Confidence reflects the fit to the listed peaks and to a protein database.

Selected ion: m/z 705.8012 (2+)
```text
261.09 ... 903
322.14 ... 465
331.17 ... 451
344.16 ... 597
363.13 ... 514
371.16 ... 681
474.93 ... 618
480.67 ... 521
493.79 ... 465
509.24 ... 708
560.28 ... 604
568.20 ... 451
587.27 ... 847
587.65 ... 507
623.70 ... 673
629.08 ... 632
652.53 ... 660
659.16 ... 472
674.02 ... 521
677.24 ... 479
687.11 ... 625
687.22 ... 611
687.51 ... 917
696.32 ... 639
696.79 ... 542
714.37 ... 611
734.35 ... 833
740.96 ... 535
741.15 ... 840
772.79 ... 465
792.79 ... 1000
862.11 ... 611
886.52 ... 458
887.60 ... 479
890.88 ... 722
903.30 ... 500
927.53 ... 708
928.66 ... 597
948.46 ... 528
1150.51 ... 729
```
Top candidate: MEDSDVEDLTKE
Chance of being right: 90%
Bonds covered: 3 of 11
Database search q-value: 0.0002
From protein: Legumain (Lgmn, O89017)
Residues: 240-251
Marked peaks:
- 261.09: b_2
- 509.24: y_9-H2O++
- 677.24: b_6
- 696.79: parent-H2O++
- 734.35: y_6
- 903.30: b_8-H2O
- 948.46: y_8
- 1150.51: y_10

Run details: Species: Mus musculus. Experimental condition: material: kidney; extract: endogenous peptide extract. No protease digestion was performed before the peptides were measured. Measured on timsTOF HT.